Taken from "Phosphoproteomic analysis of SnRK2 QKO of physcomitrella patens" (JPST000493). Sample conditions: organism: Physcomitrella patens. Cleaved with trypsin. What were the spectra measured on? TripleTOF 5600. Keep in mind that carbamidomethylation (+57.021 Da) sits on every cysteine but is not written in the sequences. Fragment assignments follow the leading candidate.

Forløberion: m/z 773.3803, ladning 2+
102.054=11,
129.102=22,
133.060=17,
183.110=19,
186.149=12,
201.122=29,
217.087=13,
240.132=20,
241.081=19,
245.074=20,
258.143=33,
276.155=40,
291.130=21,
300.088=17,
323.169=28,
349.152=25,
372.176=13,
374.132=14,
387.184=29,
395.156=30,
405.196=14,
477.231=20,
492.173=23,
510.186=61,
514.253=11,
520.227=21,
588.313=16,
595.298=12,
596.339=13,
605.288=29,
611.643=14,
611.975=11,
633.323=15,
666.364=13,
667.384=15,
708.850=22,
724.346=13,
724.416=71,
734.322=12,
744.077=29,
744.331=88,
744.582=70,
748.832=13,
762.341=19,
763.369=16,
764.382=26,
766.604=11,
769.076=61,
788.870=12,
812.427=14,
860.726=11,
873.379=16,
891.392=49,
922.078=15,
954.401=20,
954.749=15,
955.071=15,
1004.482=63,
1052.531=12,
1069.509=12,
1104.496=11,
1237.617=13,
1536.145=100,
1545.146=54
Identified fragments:
m/z 133.060: y1 +N
m/z 291.130: y3 +TG
m/z 477.231: y5 +SV
m/z 605.288: y7 +GA
m/z 734.322: y8 +E
m/z 514.253: b5
m/z 812.427: b8 +ANL
m/z 1069.509: b11 +EGA
m/z 1237.617: b13-H2O
m/z 764.382: prec-H2O^2+
m/z 102.054: imm E
ID: ANLTNANLEGASVTGN (65%)